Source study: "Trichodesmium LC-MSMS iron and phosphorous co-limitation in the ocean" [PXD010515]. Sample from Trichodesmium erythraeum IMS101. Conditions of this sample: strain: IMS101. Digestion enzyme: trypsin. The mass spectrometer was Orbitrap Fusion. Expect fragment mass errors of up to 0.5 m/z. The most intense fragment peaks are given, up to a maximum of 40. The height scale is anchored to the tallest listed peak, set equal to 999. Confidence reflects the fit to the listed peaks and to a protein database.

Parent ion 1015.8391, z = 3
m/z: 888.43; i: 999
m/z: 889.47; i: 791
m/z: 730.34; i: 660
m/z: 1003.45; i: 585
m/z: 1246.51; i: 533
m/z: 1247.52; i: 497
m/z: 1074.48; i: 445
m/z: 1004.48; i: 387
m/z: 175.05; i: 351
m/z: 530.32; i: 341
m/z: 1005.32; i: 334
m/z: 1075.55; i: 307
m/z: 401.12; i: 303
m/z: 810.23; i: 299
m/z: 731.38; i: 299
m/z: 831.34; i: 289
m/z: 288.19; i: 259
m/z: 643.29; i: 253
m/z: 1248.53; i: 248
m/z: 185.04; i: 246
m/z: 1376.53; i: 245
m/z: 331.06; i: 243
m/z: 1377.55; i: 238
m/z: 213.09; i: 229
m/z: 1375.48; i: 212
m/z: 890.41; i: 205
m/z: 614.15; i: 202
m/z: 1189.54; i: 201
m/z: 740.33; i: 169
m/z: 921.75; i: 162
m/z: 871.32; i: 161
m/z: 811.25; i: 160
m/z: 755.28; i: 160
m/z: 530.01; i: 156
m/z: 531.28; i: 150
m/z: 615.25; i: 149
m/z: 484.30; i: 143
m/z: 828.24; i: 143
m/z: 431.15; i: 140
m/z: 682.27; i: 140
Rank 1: VILNTNDTWLGLSNEEGDADGTSIELLR - 0.99
Modifications: none | Monoisotopic mass: 3044.4938 Da | Precursor error: +0.5 ppm | Intensity explained: 67% | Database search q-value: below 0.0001 | Protein match: Multicopper oxidase, type 2 (Tery_5023, Q10UY9) | Position in protein: 725-752 | Organism: Trichodesmium erythraeum | Observed mass: 3044.495 Da | Order taken from the database: V1-I2, L3-T8, W9-S13, N14-E15
Fragment matches:
888.43,y(8)
730.34,y(6)
1003.45,y(9)
1246.51,y(12)
1247.52,y(12) iso1
1074.48,y(10)
1004.48,y(9) iso1
175.05,y(1)
530.32,y(4)
1075.55,y(10) iso1
401.12,y(3)
810.23,y(15)++
731.38,y(6) iso1
831.34,y(7)
288.19,y(2)
643.29,y(5)
185.04,a(2)
213.09,b(2)
1375.48,y(13)
1189.54,y(11)
871.32,b(8)
531.28,y(4) iso1